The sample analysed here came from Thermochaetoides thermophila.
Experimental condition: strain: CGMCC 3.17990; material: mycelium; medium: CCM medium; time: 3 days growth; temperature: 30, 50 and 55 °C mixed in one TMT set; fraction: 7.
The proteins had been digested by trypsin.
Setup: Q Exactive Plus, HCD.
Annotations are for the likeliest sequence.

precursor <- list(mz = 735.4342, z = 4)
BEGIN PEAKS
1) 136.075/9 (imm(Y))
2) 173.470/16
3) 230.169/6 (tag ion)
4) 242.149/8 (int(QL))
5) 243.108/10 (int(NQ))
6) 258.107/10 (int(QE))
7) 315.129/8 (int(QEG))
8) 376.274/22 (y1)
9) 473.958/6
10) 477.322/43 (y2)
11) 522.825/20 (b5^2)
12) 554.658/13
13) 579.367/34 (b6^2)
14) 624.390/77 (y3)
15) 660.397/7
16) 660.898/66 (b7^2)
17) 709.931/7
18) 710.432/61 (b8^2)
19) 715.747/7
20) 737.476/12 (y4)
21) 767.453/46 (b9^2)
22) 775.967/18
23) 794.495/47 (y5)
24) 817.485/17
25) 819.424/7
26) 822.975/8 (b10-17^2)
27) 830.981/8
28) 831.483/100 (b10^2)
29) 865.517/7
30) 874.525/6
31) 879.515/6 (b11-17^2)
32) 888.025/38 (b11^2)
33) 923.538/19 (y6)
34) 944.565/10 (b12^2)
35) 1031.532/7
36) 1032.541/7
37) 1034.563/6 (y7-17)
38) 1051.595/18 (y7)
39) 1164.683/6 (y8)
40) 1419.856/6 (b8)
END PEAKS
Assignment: (+229.16)-K(+229.16)TQLDIYVNQLLQEGIFTK(+229.16)
Reliability: near certain
Elemental formula: C127[13C]12H227N28[15N]3O37
Theoretical neutral mass: 2937.7148 Da
Precursor mass error: -2.4 ppm
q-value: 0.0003
Protein's organism: Chaetomium thermophilum
Observed mass: 2937.708 Da
Order taken from the database: K1-D5